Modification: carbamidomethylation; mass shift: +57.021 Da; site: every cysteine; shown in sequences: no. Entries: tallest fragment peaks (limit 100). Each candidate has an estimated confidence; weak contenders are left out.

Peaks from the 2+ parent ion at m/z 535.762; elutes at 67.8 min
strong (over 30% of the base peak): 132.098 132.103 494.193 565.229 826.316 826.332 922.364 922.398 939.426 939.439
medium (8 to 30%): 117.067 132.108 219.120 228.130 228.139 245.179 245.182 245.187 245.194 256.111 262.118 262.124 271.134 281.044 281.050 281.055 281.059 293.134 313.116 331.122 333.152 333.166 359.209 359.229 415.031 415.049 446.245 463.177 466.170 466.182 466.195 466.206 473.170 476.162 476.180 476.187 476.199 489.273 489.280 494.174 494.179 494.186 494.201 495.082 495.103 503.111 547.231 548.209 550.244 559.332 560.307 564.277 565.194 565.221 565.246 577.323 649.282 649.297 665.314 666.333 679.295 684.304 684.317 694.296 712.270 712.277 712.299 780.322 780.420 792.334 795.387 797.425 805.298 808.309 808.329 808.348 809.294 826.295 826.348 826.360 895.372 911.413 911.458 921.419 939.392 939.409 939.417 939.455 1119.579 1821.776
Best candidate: GSEGYAFNLL
Probability: 0.99
PTMs: none | Molecular formula: C49H71N11O16 | Share of listed intensity explained: 29% | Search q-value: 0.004 | Peptide ends: one end was not made by the enzyme
Peak labels: 117.07 a2, 132.10 y1, 245.19 y2, 313.12 b4-H2O, 331.12 b4, 359.23 y3, 466.20 a5, 476.18 b5-H2O, 489.27 y4-NH3, 494.19 b5, 560.31 y5-NH3, 565.23 b6, 577.32 y5, 684.30 a7, 694.30 b7-H2O, 712.30 b7, 797.43 y7, 808.33 b8-H2O, 809.29 b8-NH3, 826.33 b8, 921.42 b9-H2O, 922.40 b9-NH3, 939.42 b9

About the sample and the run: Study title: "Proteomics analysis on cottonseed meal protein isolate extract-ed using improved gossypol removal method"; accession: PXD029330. Sample species: Gossypium hirsutum. Sample conditions: material: cottonseed meal protein isolate; treatment: gossypol removal (phosphoric acid in ethanol). Digested with trypsin. Data were collected on TripleTOF 6600.